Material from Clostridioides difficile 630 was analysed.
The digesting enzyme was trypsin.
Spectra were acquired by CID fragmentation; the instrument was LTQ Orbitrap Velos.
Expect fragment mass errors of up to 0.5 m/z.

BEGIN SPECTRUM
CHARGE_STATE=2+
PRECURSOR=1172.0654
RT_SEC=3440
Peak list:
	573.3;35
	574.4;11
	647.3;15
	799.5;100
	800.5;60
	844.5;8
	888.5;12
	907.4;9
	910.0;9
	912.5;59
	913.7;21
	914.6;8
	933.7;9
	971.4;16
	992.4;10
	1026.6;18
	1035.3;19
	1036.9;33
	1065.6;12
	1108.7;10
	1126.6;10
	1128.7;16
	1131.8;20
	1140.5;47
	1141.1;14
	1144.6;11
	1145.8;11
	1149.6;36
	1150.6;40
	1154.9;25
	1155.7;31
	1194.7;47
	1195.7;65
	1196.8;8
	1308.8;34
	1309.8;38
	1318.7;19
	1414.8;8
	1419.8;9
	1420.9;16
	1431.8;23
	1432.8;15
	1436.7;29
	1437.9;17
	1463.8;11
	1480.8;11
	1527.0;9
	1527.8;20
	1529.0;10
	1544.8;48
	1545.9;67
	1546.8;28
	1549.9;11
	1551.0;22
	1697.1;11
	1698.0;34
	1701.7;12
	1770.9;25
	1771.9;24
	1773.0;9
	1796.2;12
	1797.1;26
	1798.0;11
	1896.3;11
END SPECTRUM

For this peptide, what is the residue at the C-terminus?
The residue is lysine (K).

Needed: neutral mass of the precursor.
2342.116 Da [(m/z − 1.00728) × 2].

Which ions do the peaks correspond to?
573.3 (y5) | 799.5 (y7) | 912.5 (y8) | 1026.6 (y9) | 1194.7 (y11) | 1308.8 (y12) | 1436.7 (y13) | 1549.9 (y14) | 1697.1 (y15) | 647.3 (b6) | 907.4 (b8) | 1149.6 (b10) | 1431.8 (b13) | 1544.8 (b14) | 1770.9 (b16) | 1419.8 (y13-17) | 1527.8 (b14-17) | 574.4 (y5 13C) | 800.5 (y7 13C) | 913.7 (y8 13C) | 1432.8 (b13 13C) | 1437.9 (y13 13C) | 1529.0 (b14-17 13C) | 1771.9 (b16 13C)

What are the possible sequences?
M(+15.99)DGEVVM(+15.99)IQNPANLPEPSEIK (0.99)

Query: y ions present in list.
y5, y7, y8, y9, y11, y12, y13, y14 and y15.

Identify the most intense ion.
The peak at m/z 799.5 is the ion y7, which here means the last 7 residues (PEPSEIK), charge 1+.

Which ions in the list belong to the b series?
b6, b8, b10, b13, b14 and b16.